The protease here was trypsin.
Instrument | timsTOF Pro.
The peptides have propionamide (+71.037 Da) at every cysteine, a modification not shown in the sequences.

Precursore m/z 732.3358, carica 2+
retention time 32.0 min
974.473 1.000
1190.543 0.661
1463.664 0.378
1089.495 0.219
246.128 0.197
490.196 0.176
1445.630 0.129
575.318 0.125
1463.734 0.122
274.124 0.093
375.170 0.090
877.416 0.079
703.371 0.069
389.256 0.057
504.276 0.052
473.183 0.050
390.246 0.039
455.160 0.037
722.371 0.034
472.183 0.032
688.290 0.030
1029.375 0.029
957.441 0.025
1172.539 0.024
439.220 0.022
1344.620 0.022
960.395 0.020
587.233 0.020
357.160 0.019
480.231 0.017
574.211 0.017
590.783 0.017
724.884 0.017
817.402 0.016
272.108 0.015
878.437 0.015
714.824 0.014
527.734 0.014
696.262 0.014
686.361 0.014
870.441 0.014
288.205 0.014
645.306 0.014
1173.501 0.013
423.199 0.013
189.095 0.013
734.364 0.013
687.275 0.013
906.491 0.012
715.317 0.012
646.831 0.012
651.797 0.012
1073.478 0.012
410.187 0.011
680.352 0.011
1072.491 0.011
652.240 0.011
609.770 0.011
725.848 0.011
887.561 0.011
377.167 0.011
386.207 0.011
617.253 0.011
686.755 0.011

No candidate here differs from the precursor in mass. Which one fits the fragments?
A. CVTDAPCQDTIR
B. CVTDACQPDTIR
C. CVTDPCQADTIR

C = CVTDPCQADTIR. Matched b and y ion counts: 11 for A, 11 for B and 15 for C.

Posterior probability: 99%
Annotated peaks: {"246.128": "a(2)", "272.108": "int(PC)", "274.124": "b(2)", "288.205": "y(2)", "357.160": "b(3)-H2O", "375.170": "b(3)", "389.256": "y(3)", "439.220": "y(7)²⁺", "472.183": "b(4)-H2O", "490.196": "b(4)", "504.276": "y(4)", "575.318": "y(5)", "645.306": "y(11)²⁺", "687.275": "int(PCQADT)", "703.371": "y(6)", "877.416": "y(7)", "957.441": "y(8)-NH3", "960.395": "b(8)", "974.473": "y(8)", "1072.491": "y(9)-NH3", "1089.495": "y(9)", "1172.539": "y(10)-H2O", "1173.501": "y(10)-NH3", "1190.543": "y(10)", "1463.664": "parent"}